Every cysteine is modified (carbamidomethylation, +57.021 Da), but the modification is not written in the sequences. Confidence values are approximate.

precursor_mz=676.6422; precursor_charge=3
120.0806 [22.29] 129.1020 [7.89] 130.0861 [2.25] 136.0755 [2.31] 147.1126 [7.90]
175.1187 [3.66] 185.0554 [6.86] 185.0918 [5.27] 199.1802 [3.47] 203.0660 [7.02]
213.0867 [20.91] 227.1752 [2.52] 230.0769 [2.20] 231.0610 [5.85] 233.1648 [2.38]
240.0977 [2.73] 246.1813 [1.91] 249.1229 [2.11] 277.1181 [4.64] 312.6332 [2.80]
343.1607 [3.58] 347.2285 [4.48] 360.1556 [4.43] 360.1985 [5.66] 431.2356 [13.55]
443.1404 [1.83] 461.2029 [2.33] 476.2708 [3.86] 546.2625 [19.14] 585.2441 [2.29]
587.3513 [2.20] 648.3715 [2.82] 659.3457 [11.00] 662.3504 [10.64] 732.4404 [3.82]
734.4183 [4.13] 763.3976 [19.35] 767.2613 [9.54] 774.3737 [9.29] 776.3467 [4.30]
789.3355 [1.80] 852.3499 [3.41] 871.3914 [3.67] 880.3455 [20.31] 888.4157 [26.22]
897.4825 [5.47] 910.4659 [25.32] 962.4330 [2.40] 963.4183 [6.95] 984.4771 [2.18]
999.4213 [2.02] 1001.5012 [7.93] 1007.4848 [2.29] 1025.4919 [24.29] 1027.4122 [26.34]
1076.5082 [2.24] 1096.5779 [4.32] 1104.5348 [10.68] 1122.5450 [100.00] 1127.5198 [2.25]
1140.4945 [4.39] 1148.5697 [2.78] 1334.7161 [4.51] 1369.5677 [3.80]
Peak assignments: y1 175.1187, y4 360.1985, y5 431.2356, y6 546.2625, y7 659.3457, y8 774.3737, y9 888.4157, y10 1001.5012, y11 1148.5697, b6 767.2613, b7 880.3455, b8 1027.4122, b9 1140.4945, b11 1369.5677, y9-NH3 871.3914, y10-NH3 984.4771, b8-CH4SO 963.4183, a7 852.3499, a8 999.4213, internal IND 343.1607, imm(F) 120.0806
Sequences that fit:
#1 KGNM[Oxidation]CCLFINDLDAGAGR 99%
Modifications: oxidation on M4
Calculated mass: 2026.9023 Da
Explained intensity: 38%
Cleavages seen: 10 of 17
Neutral mass: 2026.905 Da

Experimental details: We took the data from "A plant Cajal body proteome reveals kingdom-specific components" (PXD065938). Sample origin: Nicotiana benthamiana. Experimental condition: material: leaf nuclear fractions and isolated Cajal bodies; extract: fluorescence-activated sorted nuclei and particles, crosslink reversed; method: label-free, Orbitrap Exploris 480, top20 HCD; pooled peak list. Proteins were proteolysed with trypsin. The software merged each recognised isotope cluster into one peak at charge 1.